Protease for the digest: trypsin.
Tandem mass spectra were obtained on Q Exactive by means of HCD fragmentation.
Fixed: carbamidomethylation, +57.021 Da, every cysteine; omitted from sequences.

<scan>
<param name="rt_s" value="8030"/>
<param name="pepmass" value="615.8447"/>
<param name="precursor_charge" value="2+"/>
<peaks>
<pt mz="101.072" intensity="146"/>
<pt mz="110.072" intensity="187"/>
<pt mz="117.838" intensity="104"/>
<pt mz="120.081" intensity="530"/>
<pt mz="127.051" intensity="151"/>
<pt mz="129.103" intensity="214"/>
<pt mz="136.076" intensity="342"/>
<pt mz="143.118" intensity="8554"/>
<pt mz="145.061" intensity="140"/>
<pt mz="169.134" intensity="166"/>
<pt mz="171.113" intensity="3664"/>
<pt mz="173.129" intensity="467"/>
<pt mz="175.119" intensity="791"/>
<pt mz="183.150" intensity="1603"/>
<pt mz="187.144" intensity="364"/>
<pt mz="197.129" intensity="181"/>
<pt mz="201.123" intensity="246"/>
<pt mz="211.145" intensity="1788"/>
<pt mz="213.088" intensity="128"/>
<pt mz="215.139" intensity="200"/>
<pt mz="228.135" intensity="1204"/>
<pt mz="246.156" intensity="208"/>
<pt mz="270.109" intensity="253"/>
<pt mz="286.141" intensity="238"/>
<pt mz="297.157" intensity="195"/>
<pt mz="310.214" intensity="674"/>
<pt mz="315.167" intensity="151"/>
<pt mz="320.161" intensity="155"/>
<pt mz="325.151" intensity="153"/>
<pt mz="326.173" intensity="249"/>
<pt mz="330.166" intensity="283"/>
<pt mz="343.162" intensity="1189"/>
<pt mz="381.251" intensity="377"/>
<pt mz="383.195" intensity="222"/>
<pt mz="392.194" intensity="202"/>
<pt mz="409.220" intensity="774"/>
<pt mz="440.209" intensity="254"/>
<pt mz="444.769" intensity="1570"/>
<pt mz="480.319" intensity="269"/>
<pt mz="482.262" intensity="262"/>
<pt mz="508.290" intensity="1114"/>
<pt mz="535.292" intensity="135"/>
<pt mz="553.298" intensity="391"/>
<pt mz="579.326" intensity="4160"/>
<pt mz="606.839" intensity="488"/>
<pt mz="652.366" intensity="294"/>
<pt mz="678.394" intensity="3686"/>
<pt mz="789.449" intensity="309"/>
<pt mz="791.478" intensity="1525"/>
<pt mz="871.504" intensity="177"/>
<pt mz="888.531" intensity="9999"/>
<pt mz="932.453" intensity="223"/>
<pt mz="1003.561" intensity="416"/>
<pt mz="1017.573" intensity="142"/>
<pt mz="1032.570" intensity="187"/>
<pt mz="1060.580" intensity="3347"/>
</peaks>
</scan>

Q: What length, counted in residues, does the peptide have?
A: 12 residues.

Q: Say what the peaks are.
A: 136.076 [imm(Y)], 143.118 [a2], 171.113 [b2], 175.119 [y1], 183.150 [PL-CO internal], 211.145 [PL internal], 213.088 [DP internal], 228.135 [b3], 246.156 [y2], 270.109 [GDP internal], 286.141 [IGD internal], 310.214 [PLV internal], 315.167 [a4], 325.151 [b4-H2O], 326.173 [DPL internal], 343.162 [b4], 381.251 [PLVA internal], 383.195 [IGDP internal], 392.194 [y3-NH3], 409.220 [y3], 444.769 [y8++], 480.319 [PLVAV internal], 508.290 [y4], 535.292 [b6-H2O], 553.298 [b6], 579.326 [y5], 606.839 [precursor-H2O++], 652.366 [b7], 678.394 [y6], 791.478 [y7], 871.504 [y8-NH3], 888.531 [y8], 1003.561 [y9], 1060.580 [y10]

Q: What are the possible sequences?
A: GIGDPLVAVYAR [almost certain, 99%]

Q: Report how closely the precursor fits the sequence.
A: Error in ppm: -1.6 (calculated m/z 615.8457).

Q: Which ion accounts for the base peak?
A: The m/z 888.531 peak is y8, meaning the last 8 residues (PLVAVYAR), charge 1+.

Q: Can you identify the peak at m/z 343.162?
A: Peak m/z 343.162 -> b4: the first 4 residues (GIGD), charge 1+.

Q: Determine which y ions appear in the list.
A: y1, y2, y3, y4, y5, y6, y7, y8, y9 and y10.